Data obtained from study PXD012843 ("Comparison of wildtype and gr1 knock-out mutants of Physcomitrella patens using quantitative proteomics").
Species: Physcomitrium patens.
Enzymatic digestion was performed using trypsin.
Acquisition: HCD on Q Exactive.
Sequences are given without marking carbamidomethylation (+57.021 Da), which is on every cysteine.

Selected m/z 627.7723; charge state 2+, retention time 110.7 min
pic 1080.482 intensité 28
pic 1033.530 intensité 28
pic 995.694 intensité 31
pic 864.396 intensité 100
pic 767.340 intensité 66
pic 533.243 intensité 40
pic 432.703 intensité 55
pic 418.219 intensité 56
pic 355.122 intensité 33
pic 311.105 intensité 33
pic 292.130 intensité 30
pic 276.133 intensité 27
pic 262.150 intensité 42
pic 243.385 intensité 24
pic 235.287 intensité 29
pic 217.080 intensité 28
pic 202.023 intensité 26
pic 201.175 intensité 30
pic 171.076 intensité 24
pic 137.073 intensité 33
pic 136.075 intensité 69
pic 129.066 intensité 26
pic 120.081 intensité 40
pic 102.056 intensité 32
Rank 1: ESSSPSFDWGR [99%]
Modified residues: none; Calculated mass: 1253.5313 Da; Explained intensity: 45%; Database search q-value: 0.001; From protein: DUF3054 domain-containing protein (LOC112283069, A0A2K1KFQ4); Protein positions: 112-122
Ion assignments:
pic 1080.482 intensité 28 (n/a)
pic 1033.530 intensité 28 (n/a)
pic 995.694 intensité 31 (n/a)
pic 864.396 intensité 100 (y(7))
pic 767.340 intensité 66 (y(6))
pic 533.243 intensité 40 (y(4))
pic 432.703 intensité 55 (y(7) 2+)
pic 418.219 intensité 56 (y(3))
pic 355.122 intensité 33 (n/a)
pic 311.105 intensité 33 (n/a)
pic 292.130 intensité 30 (n/a)
pic 276.133 intensité 27 (n/a)
pic 262.150 intensité 42 (n/a)
pic 243.385 intensité 24 (n/a)
pic 235.287 intensité 29 (n/a)
pic 217.080 intensité 28 (b(2))
pic 202.023 intensité 26 (n/a)
pic 201.175 intensité 30 (n/a)
pic 171.076 intensité 24 (n/a)
pic 137.073 intensité 33 (n/a)
pic 136.075 intensité 69 (n/a)
pic 129.066 intensité 26 (n/a)
pic 120.081 intensité 40 (imm(F))
pic 102.056 intensité 32 (a(1))